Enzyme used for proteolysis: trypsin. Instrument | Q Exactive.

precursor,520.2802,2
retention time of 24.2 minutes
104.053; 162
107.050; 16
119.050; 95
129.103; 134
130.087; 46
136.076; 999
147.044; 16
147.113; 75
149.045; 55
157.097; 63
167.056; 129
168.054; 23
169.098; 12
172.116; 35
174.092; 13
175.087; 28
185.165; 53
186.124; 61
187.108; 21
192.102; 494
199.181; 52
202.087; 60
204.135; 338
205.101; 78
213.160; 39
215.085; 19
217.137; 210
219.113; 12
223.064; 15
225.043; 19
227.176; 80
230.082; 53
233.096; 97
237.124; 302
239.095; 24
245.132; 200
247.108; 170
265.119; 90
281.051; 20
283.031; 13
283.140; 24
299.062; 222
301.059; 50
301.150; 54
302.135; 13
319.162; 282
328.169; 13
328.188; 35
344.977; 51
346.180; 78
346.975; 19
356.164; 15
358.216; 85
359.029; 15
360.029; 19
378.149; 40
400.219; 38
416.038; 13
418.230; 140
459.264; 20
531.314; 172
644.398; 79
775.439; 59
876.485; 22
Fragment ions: y1 +K at 147.113; y2 +G at 204.135; y3 +D at 319.162; y4 +V at 418.230; y5 +L at 531.314; y6 +I at 644.398; y7 +M at 775.439; y8 +T at 876.485; b2 +YT at 265.119; y1-H2O at 129.103; y1-NH3 at 130.087; y2-H2O at 186.124; y2-NH3 at 187.108; y3-H2O at 301.150; y3-NH3 at 302.135; y4-H2O at 400.219; b2-H2O at 247.108; b3-H2O at 378.149; a2 at 237.124; LV-CO internal at 185.165; IL-CO internal at 199.181; TM-CO internal at 205.101; LV internal at 213.160; TM-H2O internal at 215.085; MI-CO internal at 217.137; IL internal at 227.176; TM internal at 233.096; MI internal at 245.132; TMI-H2O internal at 328.169; LVD internal at 328.188; TMI internal at 346.180; MIL internal at 358.216; TMIL internal at 459.264; Imm-M at 104.053; Imm-Y at 136.076
Assignment: YTMILVDGK, confident
Molecular formula: C47H78N10O14S
Calculated monoisotopic mass: 1038.5420 Da
Mass error: +3.7 ppm
Backbone bonds with an ion: 8 of 8
Order not shown by the fragments: none